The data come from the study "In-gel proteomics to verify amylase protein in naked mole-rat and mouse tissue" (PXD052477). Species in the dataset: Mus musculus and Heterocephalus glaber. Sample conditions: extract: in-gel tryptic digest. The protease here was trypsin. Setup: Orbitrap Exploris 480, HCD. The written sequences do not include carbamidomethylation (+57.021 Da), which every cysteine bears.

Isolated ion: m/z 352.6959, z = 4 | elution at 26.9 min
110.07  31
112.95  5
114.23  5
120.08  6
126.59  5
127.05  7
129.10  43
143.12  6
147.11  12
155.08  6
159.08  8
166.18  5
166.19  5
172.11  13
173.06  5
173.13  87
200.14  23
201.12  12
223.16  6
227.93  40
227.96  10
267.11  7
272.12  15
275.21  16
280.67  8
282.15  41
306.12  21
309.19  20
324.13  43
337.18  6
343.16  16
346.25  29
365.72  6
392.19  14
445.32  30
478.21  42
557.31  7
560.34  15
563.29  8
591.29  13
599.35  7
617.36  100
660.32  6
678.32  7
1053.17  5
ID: GEHPGLSIGDVAKK
Estimated confidence: near certain
Chemical formula: C61H102N18O20
Theoretical neutral mass: 1406.7518 Da
Bonds covered: 10 of 13
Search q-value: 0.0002
Order not shown by the fragments: G1-H3, P4-G5
Assignments:
110.07,imm. H
129.10,y1-H2O
147.11,y1
155.08,internal PG
159.08,a2
173.06,internal GD
173.13,internal LS-CO
200.14,internal AK
201.12,internal LS
223.16,y4^2+
267.11,internal EH
272.12,internal GDV
275.21,y2
280.67,y5^2+
306.12,b3-H2O
309.19,y6^2+
324.13,b3
343.16,internal GDVA
346.25,y3
365.72,y7^2+
445.32,y4
478.21,b5
560.34,y5
563.29,a6
591.29,b6
599.35,y6-H2O
617.36,y6
660.32,b7-H2O
678.32,b7